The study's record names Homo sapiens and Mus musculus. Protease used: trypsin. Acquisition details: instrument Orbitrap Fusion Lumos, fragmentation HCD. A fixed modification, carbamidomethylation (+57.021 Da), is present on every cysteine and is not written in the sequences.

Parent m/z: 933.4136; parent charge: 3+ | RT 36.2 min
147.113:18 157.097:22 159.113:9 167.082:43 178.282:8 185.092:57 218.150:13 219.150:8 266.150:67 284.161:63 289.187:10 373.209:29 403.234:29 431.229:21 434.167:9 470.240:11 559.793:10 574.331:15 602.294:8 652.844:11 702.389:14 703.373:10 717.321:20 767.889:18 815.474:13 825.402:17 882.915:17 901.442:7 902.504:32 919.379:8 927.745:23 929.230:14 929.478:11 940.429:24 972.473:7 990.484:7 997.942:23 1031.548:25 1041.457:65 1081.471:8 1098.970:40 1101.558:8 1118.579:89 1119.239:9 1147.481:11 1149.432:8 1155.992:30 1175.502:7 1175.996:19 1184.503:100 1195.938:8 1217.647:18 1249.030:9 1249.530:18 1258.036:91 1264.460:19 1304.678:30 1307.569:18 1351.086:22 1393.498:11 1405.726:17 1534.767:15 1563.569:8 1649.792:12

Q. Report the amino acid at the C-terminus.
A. K, lysine.

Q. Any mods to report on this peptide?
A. No, there is none to report.

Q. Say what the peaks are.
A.
- y1, 147.113
- y2, 218.150
- y3, 289.187
- y5, 574.331
- y6, 702.389
- y7, 815.474
- y8, 902.504
- y9, 1031.548
- y10, 1118.579
- y10^2+, 559.793
- y11, 1217.647
- y12, 1304.678
- y12^2+, 652.844
- y13, 1405.726
- y13^2+, 703.373
- y14, 1534.767
- y14^2+, 767.889
- y15, 1649.792
- y15^2+, 825.402
- y16^2+, 882.915
- y17^2+, 940.429
- y18^2+, 997.942
- y19^2+, 1041.457
- y20^2+, 1098.970
- y21^2+, 1155.992
- y22^2+, 1184.503
- y23^2+, 1258.036
- y24^2+, 1307.569
- y25^2+, 1351.086
- b2, 185.092
- b3, 284.161
- b4, 431.229
- b6, 602.294
- b7, 717.321
- b9, 919.379
- b11, 1149.432
- b12, 1264.460
- b13, 1393.498
- y10-NH3, 1101.558
- y21-NH3^2+, 1147.481
- y22-H2O^2+, 1175.502
- y22-NH3^2+, 1175.996
- y23-H2O^2+, 1249.030
- y23-NH3^2+, 1249.530
- b2-H2O, 167.082
- b3-H2O, 266.150
- b5-H2O, 470.240
- b15-H2O, 1563.569
- a2, 157.097
- a4, 403.234
- precursor-NH3^3+, 927.745
- FGND internal, 434.167

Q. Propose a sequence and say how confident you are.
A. PSVFGNDSDDDDETSVSESLQREAAK (99%)

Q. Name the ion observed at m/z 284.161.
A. Peak at m/z 284.161, assigned b3: the first 3 residues (PSV), charge 1+.

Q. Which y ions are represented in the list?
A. y1, y2, y3, y5, y6, y7, y8, y9, y10, y11, y12, y13, y14, y15, y16, y17, y18, y19, y20, y21, y22, y23, y24 and y25.

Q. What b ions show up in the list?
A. b2, b3, b4, b6, b7, b9, b11, b12 and b13.

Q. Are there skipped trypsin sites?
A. Count: 1. Location: after R22.